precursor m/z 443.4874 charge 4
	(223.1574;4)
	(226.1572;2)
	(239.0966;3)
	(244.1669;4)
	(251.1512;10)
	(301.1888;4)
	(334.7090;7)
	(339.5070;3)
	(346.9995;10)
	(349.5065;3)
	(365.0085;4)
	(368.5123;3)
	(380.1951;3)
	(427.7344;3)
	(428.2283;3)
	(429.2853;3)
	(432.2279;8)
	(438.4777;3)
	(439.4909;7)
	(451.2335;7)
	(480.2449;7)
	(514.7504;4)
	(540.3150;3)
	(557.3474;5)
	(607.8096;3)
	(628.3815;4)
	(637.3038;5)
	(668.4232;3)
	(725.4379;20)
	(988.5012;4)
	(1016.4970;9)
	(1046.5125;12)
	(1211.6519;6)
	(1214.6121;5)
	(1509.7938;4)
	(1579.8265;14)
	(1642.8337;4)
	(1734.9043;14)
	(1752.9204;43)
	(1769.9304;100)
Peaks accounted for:
y2 +PK	244.17
y3 +K[+57.0215]	429.29
y4 +Q	557.35
y5 +A	628.38
y6 +P	725.44
b2 +HL	251.15
b3 +E	380.20
b4 +A	451.23
b6 +AD	637.30
b9(2+) +KGH	480.24
b10 +S	1046.51
b10(3+)	349.51
b12 +PA	1214.61
b12(2+)	607.81
y2-18	226.16
y4-17	540.32
b10-18(2+)	514.75
b14-18	1509.79
a2	223.16
Assignment: HLEAADKGHSPAQK[+57.0215]PK - 75%
Neutral mass: 1769.920 Da

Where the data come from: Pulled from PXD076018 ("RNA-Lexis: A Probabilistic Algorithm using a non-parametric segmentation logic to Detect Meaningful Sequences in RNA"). This sample is of Homo sapiens origin. The digestion used trypsin. The instrument was Orbitrap Exploris 480. These are deconvoluted peaks, so an ion of higher charge, the precursor included, can appear at its 1+ m/z.